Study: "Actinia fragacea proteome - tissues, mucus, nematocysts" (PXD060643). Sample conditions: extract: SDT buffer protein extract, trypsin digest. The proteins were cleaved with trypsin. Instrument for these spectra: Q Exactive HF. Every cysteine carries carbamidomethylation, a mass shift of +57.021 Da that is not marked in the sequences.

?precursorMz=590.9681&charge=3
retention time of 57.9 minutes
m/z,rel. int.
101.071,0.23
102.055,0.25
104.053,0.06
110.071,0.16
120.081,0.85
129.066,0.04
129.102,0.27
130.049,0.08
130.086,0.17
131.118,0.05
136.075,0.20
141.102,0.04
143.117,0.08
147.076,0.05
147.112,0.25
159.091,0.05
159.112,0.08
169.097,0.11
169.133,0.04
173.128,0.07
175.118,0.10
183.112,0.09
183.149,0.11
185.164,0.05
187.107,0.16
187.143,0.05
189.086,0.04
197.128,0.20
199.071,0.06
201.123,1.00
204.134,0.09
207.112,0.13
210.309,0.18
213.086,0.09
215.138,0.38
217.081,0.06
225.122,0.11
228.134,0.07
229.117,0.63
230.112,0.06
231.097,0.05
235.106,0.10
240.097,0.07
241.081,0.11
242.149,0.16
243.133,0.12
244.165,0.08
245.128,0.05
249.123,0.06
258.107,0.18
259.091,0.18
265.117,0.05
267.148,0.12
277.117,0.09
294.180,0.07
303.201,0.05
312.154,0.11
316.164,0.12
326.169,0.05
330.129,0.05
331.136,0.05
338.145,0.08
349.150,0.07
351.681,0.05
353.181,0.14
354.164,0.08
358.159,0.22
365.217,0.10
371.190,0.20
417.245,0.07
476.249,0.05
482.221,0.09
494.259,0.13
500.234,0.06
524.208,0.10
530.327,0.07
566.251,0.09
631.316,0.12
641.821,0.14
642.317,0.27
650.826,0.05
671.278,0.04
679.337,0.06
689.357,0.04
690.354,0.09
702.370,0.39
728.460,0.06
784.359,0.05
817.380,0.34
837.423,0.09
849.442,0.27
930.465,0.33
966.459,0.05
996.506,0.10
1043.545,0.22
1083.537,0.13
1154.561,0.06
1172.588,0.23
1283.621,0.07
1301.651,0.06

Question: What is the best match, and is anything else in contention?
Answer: VEEIQELLDAHEAFK
P(correct): 0.99
Alternative assignments: none

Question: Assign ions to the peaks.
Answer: {"201.123": "a(2)+", "120.081": "imm. F", "229.117": "b(2)+", "215.138": "internal-EI-CO", "817.380": "y(7)+", "930.465": "y(8)+", "129.102": "y(1)-H2O+", "642.317": "y(11)-NH3++", "147.112": "y(1)+", "102.055": "imm. E", "1172.588": "y(10)+", "101.071": "imm. Q", "358.159": "b(3)+", "1043.545": "y(9)+", "371.190": "internal-EIQ", "259.091": "internal-EE", "258.107": "internal-QE", "130.086": "y(1)-NH3+", "110.071": "imm. H", "242.149": "internal-IQ", "641.821": "y(11)-H2O++", "353.181": "internal-EIQ-H2O", "494.259": "y(4)+", "243.133": "internal-EI", "631.316": "y(5)+", "316.164": "y(5)++", "241.081": "internal-EE-H2O", "225.122": "internal-EI-H2O", "365.217": "y(3)+", "183.112": "y(3)++", "338.145": "internal-AHE", "294.180": "y(2)+", "240.097": "internal-QE-H2O", "1283.621": "y(11)-NH3+", "230.112": "internal-QE-CO", "500.234": "internal-EEIQ", "650.826": "y(11)++", "231.097": "internal-EE-CO", "476.249": "y(4)-H2O+", "351.681": "y(6)++"}

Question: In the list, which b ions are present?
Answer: b2 and b3.

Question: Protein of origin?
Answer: Alpha-actinin-1-like (LOC116297027, A0A6P8HXB0, Actinia tenebrosa), residues 536 to 550.

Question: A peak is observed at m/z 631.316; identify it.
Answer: mz=631.316; ion=y(5)+; description=the last 5 residues (HEAFK), charge 1+